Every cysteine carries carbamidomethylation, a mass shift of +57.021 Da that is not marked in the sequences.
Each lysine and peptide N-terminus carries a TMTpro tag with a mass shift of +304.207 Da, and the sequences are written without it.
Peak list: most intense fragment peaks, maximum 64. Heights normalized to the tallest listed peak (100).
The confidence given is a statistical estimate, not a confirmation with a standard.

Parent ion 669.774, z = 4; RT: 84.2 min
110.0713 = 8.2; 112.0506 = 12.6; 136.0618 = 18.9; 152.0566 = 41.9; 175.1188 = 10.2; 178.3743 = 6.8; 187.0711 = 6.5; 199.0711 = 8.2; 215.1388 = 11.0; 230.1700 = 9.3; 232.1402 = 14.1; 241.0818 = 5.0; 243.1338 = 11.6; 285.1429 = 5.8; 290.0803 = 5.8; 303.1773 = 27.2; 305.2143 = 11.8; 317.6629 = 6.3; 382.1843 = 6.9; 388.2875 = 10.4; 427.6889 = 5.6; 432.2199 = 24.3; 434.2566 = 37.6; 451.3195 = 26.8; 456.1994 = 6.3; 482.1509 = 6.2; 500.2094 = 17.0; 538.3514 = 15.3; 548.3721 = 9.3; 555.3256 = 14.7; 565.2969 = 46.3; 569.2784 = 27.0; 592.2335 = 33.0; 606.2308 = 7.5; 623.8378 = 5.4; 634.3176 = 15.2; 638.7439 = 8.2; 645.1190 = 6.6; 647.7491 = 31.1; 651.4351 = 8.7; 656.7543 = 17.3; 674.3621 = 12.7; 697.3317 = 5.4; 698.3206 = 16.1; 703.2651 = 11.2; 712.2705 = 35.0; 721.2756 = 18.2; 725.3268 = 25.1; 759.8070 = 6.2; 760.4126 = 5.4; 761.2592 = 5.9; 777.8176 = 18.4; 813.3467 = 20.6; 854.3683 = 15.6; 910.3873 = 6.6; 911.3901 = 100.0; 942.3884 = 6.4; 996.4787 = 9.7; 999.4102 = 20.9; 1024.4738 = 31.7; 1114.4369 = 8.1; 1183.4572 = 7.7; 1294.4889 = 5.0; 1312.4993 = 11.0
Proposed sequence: EMCEGLLEES(+79.97)DGEDEHEAGR
Assignment confidence: 99%
Other possibilities: none close
Elemental formula: C97[13C]7H164N27[15N]2O47PS2; Explained intensity: 63%; Bonds covered: 16 of 19; Protein's organism: Mus musculus; Precursor neutral mass: 2675.067 Da; Order not shown by the fragments: L7-S10
Labelled peaks:
911.39 b5
565.30 b2
434.26 b1
592.23 y11-H3PO4²⁺
1024.47 b6
303.18 y3
569.28 y5
725.33 b3
432.22 y4
999.41 y9
813.35 y7
777.82 y14-H3PO4²⁺
721.28 y13-H3PO4²⁺
656.75 y12-H3PO4²⁺
500.21 y9²⁺
698.32 y6
854.37 b4
232.14 y2
305.21 intact tag
243.13 internal LE
1312.50 y12-H3PO4
215.14 internal LE-CO
175.12 y1
996.48 a6
110.07 immonium H
1114.44 y10
1183.46 y11-H3PO4
187.07 internal EG
942.39 y8
761.26 y13-H2O²⁺
290.08 internal CE
285.14 y5²⁺
697.33 a3

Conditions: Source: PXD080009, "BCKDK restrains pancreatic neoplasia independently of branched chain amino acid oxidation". The sample originates from Mus musculus. Experimental condition: material: pancreas tissue; extract: phosphopeptide enrichment (Fe-NTA). Peptides were produced with trypsin as the protease. Mass spectrometer: Orbitrap Fusion Lumos. Fragmentation method: HCD.